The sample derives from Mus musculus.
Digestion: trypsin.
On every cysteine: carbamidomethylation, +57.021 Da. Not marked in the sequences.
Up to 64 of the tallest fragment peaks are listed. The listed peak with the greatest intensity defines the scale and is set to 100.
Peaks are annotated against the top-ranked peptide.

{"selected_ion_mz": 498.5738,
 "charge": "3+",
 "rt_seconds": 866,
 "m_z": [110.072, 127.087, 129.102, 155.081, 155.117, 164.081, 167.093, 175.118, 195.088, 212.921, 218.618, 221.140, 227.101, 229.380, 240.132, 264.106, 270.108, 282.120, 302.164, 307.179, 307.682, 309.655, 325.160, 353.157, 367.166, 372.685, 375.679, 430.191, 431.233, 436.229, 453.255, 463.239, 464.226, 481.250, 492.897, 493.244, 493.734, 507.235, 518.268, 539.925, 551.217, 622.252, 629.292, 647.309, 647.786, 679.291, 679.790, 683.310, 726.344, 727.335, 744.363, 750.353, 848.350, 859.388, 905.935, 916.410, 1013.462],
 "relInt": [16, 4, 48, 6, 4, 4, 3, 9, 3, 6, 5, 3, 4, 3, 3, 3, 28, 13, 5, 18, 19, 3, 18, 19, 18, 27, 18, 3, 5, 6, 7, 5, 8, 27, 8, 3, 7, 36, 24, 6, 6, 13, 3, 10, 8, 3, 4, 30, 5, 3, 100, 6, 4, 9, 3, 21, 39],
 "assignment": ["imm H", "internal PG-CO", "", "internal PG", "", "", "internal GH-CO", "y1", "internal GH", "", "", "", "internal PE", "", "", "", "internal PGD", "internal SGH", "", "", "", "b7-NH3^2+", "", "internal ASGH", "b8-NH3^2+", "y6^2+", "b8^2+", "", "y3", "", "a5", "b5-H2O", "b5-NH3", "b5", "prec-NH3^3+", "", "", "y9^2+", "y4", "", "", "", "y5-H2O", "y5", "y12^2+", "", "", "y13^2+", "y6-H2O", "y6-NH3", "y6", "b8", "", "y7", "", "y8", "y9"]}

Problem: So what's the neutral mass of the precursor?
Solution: 1492.700 Da [(m/z − 1.00728) × 3].

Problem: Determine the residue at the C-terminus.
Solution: Arginine (R)

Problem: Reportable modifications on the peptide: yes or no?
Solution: No modifications to list.

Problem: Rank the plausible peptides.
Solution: {"KASGHPGDPESQQR": "near certain"}

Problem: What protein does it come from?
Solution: Talin-1 (Tln1, P26039), residues 1171 to 1184.

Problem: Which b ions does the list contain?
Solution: b5 and b8.